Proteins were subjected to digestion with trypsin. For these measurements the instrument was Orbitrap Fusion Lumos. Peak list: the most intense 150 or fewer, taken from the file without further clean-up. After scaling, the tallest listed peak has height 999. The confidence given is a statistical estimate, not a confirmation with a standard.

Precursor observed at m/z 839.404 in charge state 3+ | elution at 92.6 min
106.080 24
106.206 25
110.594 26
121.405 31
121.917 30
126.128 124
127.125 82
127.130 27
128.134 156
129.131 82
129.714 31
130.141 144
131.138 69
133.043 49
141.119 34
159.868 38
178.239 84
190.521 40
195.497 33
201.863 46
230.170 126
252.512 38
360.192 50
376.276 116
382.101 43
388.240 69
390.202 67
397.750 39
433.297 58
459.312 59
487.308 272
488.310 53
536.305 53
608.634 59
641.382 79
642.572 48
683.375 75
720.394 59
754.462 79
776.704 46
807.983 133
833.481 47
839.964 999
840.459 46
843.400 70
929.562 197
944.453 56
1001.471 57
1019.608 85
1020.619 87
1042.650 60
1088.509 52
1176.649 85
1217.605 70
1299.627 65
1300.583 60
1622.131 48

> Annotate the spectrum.
376.28 = y1 +K[TMT6plex], 536.31 = y2 +C[Carbamidomethyl], 683.38 = y3 +F, 843.40 = y4 +C[Carbamidomethyl], 944.45 = y5 +T, 1001.47 = y6 +G, 1088.51 = y7 +S, 388.24 = b2 +[TMT6plex]-GT, 487.31 = b3 +V, 641.38 = b5 +PG, 754.46 = b6 +I, 1217.61 = b10, 459.31 = a3, 133.04 = immonium C(cam), 230.17 = cleaved tag, 126.13 = tag reporter, 127.13 = tag reporter, 127.13 = tag reporter, 128.13 = tag reporter, 129.13 = tag reporter, 130.14 = tag reporter, 131.14 = tag reporter, 488.31 = b3 isotope

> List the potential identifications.
[TMT6plex]-GTVPGITSC[Carbamidomethyl]DPNSGTC[Carbamidomethyl]FC[Carbamidomethyl]K[TMT6plex], 99%

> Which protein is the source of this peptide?
Laminin subunit beta 2 (LAMB2, A0ABI8ASV9), residues 479 to 497.

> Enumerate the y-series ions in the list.
y1, y2, y3, y4, y5, y6 and y7.